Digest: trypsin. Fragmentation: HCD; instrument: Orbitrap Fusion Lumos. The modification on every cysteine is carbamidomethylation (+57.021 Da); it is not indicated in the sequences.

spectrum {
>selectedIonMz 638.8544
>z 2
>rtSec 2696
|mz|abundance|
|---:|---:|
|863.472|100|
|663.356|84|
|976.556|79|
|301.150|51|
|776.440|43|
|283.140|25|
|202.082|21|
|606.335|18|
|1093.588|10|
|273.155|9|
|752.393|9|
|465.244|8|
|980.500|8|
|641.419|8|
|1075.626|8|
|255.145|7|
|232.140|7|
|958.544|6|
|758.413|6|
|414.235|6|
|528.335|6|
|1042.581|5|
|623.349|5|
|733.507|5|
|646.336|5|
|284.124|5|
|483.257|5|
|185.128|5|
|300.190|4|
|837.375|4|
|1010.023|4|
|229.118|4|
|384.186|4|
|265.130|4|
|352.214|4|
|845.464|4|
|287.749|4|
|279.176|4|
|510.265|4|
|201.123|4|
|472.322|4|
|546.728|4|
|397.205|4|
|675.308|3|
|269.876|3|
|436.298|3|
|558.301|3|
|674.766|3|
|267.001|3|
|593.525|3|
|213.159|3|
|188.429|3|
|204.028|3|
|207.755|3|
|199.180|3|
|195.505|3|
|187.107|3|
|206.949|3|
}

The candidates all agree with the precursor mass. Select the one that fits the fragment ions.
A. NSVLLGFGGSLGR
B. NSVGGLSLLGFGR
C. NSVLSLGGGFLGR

(C)
Compare the matched b and y ions: 8 for A, 5 for B and 10 for C.

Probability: 99%
Matched peaks:
187.107: SV internal
201.123: LS internal
202.082: b2
213.159: VL internal
232.140: y2
273.155: a3
283.140: b3-H2O
284.124: b3-NH3
300.190: SVL internal
301.150: b3
397.205: b4-NH3
414.235: b4
483.257: b5-H2O
606.335: y6
646.336: y7-NH3
663.356: y7
776.440: y8
845.464: y9-H2O
863.472: y9
958.544: y10-H2O
976.556: y10
1075.626: y11